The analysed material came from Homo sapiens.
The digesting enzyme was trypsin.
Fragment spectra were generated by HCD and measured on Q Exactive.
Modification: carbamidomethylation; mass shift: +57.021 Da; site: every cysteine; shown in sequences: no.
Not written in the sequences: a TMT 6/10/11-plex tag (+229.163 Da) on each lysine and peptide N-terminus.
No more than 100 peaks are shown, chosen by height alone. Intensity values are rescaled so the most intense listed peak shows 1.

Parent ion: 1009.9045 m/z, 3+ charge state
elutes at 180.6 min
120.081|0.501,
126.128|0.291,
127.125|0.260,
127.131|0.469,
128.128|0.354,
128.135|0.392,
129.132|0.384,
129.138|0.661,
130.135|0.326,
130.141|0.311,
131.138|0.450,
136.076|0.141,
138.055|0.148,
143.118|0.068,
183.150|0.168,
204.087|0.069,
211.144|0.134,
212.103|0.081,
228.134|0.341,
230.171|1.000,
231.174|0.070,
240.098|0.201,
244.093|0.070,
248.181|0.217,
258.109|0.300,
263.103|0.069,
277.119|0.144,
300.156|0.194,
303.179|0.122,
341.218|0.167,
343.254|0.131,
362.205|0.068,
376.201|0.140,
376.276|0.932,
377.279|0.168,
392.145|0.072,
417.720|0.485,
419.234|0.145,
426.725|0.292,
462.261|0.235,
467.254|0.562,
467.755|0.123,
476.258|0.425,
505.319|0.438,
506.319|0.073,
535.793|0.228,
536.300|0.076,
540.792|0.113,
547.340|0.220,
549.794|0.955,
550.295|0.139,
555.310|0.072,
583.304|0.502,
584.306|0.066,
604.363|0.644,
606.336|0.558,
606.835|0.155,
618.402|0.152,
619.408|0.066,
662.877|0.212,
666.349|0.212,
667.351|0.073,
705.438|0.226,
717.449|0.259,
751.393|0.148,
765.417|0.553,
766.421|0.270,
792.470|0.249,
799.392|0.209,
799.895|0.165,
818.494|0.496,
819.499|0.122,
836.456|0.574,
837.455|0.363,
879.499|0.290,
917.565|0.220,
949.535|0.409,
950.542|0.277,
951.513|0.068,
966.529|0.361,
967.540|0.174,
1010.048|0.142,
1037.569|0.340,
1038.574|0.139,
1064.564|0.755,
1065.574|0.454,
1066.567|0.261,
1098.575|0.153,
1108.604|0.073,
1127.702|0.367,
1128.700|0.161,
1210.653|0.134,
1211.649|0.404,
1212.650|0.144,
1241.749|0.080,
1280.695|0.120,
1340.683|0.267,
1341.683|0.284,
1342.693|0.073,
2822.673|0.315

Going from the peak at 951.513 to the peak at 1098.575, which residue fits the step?
The match is phenylalanine (F): gap 147.062, residue mass 147.068.

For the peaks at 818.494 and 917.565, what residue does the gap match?
Peak-to-peak difference 99.071; matches valine (V), residue mass 99.068.

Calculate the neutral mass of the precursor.
3026.692 Da, obtained as 3 × (m/z − 1.00728).

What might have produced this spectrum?
ESHPATVFILFSDLNPLVTLGGNK (confidence 0.99)

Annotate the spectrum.
| m/z | ion |
|---|---|
| 120.081 | imm. F |
| 126.128 | reporter ion |
| 127.125 | reporter ion |
| 127.131 | reporter ion |
| 128.128 | reporter ion |
| 128.135 | reporter ion |
| 129.132 | reporter ion |
| 129.138 | reporter ion |
| 130.135 | reporter ion |
| 130.141 | reporter ion |
| 131.138 | reporter ion |
| 183.150 | int. PL-CO |
| 211.144 | int. PL |
| 212.103 | int. NP |
| 228.134 | int. LN |
| 230.171 | tag ion |
| 231.174 | tag ion 13C |
| 376.201 | b5²⁺ |
| 376.276 | y1 |
| 377.279 | y1 13C |
| 417.720 | b6-H2O²⁺ |
| 426.725 | b6²⁺ |
| 467.254 | b7-H2O²⁺ |
| 467.755 | b7-H2O²⁺ 13C |
| 476.258 | b7²⁺ |
| 540.792 | b8-H2O²⁺ |
| 547.340 | y3 |
| 549.794 | b8²⁺ |
| 550.295 | b8²⁺ 13C |
| 555.310 | a3 |
| 583.304 | b3 |
| 584.306 | b3 13C |
| 604.363 | y4 |
| 606.336 | b9²⁺ |
| 606.835 | b9²⁺ 13C |
| 662.877 | b10²⁺ |
| 717.449 | y5 |
| 751.393 | b5 |
| 818.494 | y6 |
| 819.499 | y6 13C |
| 917.565 | y7 |
| 951.513 | b7 |
| 1098.575 | b8 |
| 1127.702 | y9 |
| 1128.700 | y9 13C |
| 1241.749 | y10 |

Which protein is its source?
NAD-capped RNA hydrolase NUDT12 (NUDT12, Q9BQG2), residues 143 to 166.

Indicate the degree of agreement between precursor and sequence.
Error +2.3 ppm vs. calculated m/z 1009.9022.

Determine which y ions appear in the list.
y1, y3, y4, y5, y6, y7, y9 and y10.